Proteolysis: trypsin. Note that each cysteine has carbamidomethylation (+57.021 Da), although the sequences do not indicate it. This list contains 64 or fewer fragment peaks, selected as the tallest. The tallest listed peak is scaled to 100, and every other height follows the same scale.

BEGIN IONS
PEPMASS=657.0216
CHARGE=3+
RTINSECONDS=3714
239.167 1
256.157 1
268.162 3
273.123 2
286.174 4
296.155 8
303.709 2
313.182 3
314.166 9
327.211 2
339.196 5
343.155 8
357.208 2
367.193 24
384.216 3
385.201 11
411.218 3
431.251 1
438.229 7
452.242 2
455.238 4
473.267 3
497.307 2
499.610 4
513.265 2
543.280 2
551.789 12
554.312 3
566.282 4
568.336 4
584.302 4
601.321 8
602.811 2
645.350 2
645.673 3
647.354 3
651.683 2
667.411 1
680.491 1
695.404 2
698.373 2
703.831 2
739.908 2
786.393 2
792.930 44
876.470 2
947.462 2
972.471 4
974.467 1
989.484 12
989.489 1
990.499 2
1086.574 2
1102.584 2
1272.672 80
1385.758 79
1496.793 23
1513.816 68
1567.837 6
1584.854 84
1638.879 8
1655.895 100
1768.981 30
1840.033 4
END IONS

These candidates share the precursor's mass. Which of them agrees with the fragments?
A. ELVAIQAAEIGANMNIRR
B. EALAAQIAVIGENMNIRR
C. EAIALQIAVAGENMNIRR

Answer B: EALAAQIAVIGENMNIRR.

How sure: confident, 99%
Fragment annotation:
m/z 989.489: y8
m/z 1102.584: y9
m/z 551.789: y9++
m/z 601.321: y10++
m/z 1272.672: y11
m/z 1385.758: y12
m/z 1513.816: y13
m/z 1584.854: y14
m/z 792.930: y14++
m/z 1655.895: y15
m/z 1768.981: y16
m/z 1840.033: y17
m/z 314.166: b3
m/z 385.201: b4
m/z 584.302: b6
m/z 786.393: y6-NH3
m/z 972.471: y8-NH3
m/z 543.280: y9-NH3++
m/z 1496.793: y13-NH3
m/z 1567.837: y14-NH3
m/z 1638.879: y15-NH3
m/z 876.470: y16-NH3++
m/z 296.155: b3-H2O
m/z 367.193: b4-H2O
m/z 438.229: b5-H2O
m/z 566.282: b6-H2O
m/z 286.174: a3
m/z 357.208: a4